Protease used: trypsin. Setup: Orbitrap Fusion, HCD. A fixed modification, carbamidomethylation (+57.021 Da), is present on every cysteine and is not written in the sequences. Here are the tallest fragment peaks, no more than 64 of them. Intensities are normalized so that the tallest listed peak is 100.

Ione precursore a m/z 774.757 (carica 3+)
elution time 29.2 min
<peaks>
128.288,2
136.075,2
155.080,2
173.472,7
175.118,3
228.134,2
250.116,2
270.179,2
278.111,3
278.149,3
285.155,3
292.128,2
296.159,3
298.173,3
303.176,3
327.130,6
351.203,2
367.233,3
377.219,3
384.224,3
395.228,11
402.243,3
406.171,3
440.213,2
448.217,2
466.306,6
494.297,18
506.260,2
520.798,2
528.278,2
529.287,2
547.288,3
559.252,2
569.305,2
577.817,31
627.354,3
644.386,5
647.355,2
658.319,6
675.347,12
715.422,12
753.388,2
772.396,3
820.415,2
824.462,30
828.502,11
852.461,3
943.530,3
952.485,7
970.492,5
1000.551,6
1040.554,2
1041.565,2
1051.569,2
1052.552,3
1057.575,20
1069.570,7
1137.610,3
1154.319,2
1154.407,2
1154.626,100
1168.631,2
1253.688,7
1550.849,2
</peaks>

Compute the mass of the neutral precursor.
That works out to 2321.249 Da: (m/z − 1.00728) × 3.

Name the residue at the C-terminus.
R (arginine).

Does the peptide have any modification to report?
Yes, the peptide bears a diglycine remnant of ubiquitin on K18.

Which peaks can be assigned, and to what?
- 175.118: y1 +R
- 303.176: y2 +Q
- 402.243: y3 +V
- 644.386: y4 +K[GG]
- 715.422: y5 +A
- 828.502: y6 +L
- 943.530: y7 +D
- 1000.551: y8 +G
- 1057.575: y9 +G
- 529.287: y9^2
- 1154.626: y10 +P
- 577.817: y10^2
- 1253.688: y11 +V
- 627.354: y11^2
- 1550.849: y14 +PTV
- 824.462: y15^2 +P
- 270.179: b3 +VGI
- 384.224: b4 +N
- 547.288: b5 +Y
- 675.347: b6 +Q
- 772.396: b7 +P
- 970.492: b9 +PT
- 1069.570: b10 +V
- 1168.631: b11 +V
- 1040.554: y9-17
- 1137.610: y10-17
- 569.305: y10-17^2
- 658.319: b6-17
- 952.485: b9-18
- 1051.569: b10-18
- 1052.552: b10-17
- 1041.565: a10
- 155.080: internal PG
- 228.134: internal IN
- 250.116: internal NY-28
- 278.111: internal NY
- 278.149: internal PPT-18
- 285.155: internal GIN
- 292.128: internal YQ
- 296.159: internal PPT
- 298.173: internal PTV
- 327.130: internal PGGD
- 395.228: internal PPTV
- 406.171: internal NYQ
- 440.213: internal PGGDL
- 448.217: internal GINY
- 494.297: internal PPTVV
- 136.075: Imm-Y

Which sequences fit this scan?
VGINYQPPTVVPGGDLAK[GG]VQR
Confidence in the match: high, 99%